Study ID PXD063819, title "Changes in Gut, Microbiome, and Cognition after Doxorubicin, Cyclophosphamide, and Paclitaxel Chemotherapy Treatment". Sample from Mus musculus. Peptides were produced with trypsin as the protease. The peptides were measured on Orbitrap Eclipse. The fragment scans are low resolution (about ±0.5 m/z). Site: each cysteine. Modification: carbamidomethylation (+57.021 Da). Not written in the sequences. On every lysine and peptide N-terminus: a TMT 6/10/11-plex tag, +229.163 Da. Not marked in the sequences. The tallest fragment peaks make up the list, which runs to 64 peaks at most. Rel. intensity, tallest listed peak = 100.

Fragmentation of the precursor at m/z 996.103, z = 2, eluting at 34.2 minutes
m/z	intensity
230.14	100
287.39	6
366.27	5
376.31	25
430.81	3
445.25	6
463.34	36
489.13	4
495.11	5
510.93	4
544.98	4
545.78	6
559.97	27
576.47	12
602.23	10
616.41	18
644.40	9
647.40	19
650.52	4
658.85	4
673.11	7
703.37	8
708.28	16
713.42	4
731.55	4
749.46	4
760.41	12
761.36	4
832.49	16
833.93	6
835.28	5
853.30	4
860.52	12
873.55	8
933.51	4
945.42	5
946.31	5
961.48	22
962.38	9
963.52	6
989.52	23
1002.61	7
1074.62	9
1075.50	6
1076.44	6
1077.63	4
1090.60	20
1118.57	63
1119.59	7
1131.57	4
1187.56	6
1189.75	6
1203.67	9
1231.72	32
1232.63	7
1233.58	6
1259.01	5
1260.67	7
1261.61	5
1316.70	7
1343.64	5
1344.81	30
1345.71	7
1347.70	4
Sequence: GKSEEEILAISK, probability 0.99
Monoisotopic mass: 1990.1919 Da; Bonds covered: 10 of 11; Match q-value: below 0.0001; Protein match: Carboxylic ester hydrolase (Ces2g, E9PV38); Protein positions: 295-306; Protein's organism: Mus musculus; Order not fixed by the main ion series: G1-K2
Identified fragments:
mz,ion
1118.57,b6
463.34,y2
1231.72,b7
1344.81,b8
559.97,b6^2
376.31,y1
989.52,b5
961.48,a5
1090.60,a6
647.40,y4
616.41,a2
832.49,a4
860.52,b4
576.47,y3
760.41,y5
1203.67,a7
644.40,b2
703.37,a3
873.55,y6
1260.67,y9
1119.59,b6 isotope
1232.63,b7 isotope
1002.61,y7
1345.71,b8 isotope
445.25,y2-H2O
1261.61,y9 isotope
731.55,b3
713.42,b3-H2O
1131.57,y8
1347.70,y10
761.36,y5 isotope